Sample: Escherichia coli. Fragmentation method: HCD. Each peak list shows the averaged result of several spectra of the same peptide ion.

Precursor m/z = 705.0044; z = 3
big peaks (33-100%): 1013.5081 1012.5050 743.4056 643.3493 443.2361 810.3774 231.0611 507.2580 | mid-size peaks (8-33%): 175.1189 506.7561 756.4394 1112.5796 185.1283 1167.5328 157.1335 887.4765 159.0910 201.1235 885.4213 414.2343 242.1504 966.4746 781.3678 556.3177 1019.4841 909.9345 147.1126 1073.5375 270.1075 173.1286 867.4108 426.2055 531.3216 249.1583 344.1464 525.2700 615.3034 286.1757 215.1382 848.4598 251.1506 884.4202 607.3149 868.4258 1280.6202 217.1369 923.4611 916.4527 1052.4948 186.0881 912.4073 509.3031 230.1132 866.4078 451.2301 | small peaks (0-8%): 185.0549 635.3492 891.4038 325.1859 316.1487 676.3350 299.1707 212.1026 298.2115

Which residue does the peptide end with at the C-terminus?
The residue is arginine (R).

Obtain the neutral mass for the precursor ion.
Subtract 1.00728 from the m/z and multiply the result by 3: 2111.991 Da.

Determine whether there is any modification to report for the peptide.
Yes - propionamide on the N-terminus.

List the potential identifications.
- (+71.04)-IHGLADCMQGEMISLPGNR	99%

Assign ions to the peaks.
y6 = 643.3493; y4 = 443.2361; y1 = 175.1189; y7 = 756.4394; b1 = 185.1283; a1 = 157.1335; y8 = 887.4765; int. GLA = 242.1504; b7 = 781.3678; y5 = 556.3177; y10 = 1073.5375; y4-NH3 = 426.2055; b16 2+ = 884.4202; b8 = 912.4073

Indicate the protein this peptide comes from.
ATP synthase subunit alpha (atpA, P0ABB0), residues 41 to 59.

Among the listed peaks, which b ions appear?
b1, b7, b8 and b16.

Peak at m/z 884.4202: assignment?
That's b16 2+ at m/z 884.4202, in other words the first 16 residues (IHGLADCMQGEMISLP), charge 2+.